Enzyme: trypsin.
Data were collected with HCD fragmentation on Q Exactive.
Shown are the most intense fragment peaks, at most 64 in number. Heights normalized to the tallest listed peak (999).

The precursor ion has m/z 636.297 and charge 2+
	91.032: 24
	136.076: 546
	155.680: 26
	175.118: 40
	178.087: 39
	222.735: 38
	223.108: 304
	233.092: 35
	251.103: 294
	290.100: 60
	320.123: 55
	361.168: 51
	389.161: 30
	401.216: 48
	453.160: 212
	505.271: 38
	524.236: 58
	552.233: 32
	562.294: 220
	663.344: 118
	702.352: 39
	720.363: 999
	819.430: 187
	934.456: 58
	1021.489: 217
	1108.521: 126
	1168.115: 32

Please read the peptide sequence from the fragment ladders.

The precursor appears at m/z 636.297 with charge 2+; its neutral mass is 1270.579 Da.

y ladder, starting at 19.018 for water plus a proton, read from the C-terminus:
y1 175.118: +156.100 = R
y ion 505.271: +330.153 = an unresolved gap
y ion 562.294: +57.023 = G
y ion 663.344: +101.050 = T
y ion 720.363: +57.019 = G
y ion 819.430: +99.067 = V
y ion 934.456: +115.026 = D
y ion 1021.489: +87.033 = S
y ion 1108.521: +87.032 = S
MH+ exceeds the last y ion by 163.07, corresponding to Y

b series read N-terminus first; origin at a proton (1.007):
b2 251.103: +250.096 = a gap that may be S + Y (this step gives no order)
b4 453.160: +202.057 = a gap that may be D + S (this step gives no order)
b5 552.233: +99.073 = V

Result: YSSDVGTG[330.153 Da]R, incomplete where a mass is shown.

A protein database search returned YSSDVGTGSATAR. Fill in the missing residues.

330.153 Da is SATA, whose residues add up to 330.154.
Calculated mass 1270.579 Da; observed 1270.579 Da.

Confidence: very high
Peak annotations:
m/z 720.363: y8
m/z 136.076: imm. Y
m/z 223.108: a2
m/z 251.103: b2
m/z 562.294: y6
m/z 1021.489: y11
m/z 453.160: b4
m/z 819.430: y9
m/z 1108.521: y12
m/z 663.344: y7
m/z 290.100: int(SSD)
m/z 934.456: y10
m/z 524.236: a5
m/z 320.123: b3-H2O
m/z 401.216: y4-NH3
m/z 175.118: y1
m/z 702.352: y8-H2O
m/z 505.271: y5
m/z 233.092: b2-H2O
m/z 552.233: b5